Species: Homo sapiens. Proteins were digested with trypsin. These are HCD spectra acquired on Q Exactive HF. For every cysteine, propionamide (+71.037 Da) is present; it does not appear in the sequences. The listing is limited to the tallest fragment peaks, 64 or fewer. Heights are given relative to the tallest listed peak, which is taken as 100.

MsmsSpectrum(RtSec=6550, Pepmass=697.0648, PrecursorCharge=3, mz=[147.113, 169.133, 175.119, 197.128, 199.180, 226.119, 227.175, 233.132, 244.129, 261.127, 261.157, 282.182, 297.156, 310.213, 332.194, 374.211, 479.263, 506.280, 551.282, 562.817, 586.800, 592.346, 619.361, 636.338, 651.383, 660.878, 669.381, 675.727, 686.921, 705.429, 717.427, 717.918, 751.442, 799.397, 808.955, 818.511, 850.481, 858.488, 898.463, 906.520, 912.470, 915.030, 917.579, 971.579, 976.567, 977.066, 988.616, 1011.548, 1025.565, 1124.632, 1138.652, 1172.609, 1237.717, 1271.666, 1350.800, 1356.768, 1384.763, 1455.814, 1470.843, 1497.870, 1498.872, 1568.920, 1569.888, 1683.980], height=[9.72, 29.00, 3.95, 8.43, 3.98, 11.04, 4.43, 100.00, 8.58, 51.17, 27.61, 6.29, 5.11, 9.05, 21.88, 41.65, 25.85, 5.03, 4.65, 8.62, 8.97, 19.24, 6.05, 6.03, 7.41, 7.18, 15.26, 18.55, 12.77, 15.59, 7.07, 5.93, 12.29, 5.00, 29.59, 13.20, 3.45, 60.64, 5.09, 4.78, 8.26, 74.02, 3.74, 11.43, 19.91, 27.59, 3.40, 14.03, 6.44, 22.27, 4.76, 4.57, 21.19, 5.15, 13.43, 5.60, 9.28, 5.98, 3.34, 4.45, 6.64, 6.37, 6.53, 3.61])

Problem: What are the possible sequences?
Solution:
1. M(+15.99)LLVDELRDAVLLLFANK (prob. 0.99)

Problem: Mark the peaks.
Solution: y1 147.113, y2 261.157, y3 332.194, y4 479.263, y5 592.346, y6 705.429, y7 818.511, y8 917.579, y9 988.616, y12^2 686.921, y13^2 751.442, y14^2 808.955, y15^2 858.488, y17^2 971.579, b2 261.127, b3 374.211, b9^2 551.282, b10 1172.609, b10^2 586.800, b11 1271.666, b11^2 636.338, b12 1384.763, y2-NH3 244.129, b2-CH4SO 197.128, b3-CH4SO 310.213, a2 233.132, prec-CH4SO^3 675.727, LL-CO internal 199.180, LL internal 227.175